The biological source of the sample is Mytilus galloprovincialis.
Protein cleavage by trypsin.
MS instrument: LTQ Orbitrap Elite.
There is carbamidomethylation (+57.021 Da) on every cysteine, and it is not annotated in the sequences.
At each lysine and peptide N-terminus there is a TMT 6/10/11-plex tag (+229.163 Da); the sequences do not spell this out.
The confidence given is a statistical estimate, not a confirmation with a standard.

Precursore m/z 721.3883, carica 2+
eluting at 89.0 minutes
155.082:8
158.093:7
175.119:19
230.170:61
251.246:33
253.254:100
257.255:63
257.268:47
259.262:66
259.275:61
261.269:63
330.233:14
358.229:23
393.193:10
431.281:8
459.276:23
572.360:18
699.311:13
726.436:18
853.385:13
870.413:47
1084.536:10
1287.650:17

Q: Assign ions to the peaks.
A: y(1)+ at 175.119, y(3)+ at 393.193, y(8)+ at 870.413, y(10)+ at 1084.536, b(1)+ at 358.229, b(2)+ at 459.276, b(3)+ at 572.360, b(5)+ at 726.436, y(1)-NH3+ at 158.093, y(6)-NH3+ at 699.311, y(8)-NH3+ at 853.385, a(1)+ at 330.233, a(2)+ at 431.281, tag ion at 230.170

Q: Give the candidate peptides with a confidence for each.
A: QTLPGPPESMR
Estimated confidence: confident

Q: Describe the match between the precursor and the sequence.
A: A theoretical m/z of 721.3872 puts the error at +1.6 ppm.

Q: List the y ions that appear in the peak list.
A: y1, y3, y8 and y10.

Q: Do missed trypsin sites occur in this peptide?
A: None.

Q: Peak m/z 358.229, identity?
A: Identity of m/z 358.229: b(1)+ - the first residue (Q), charge 1+.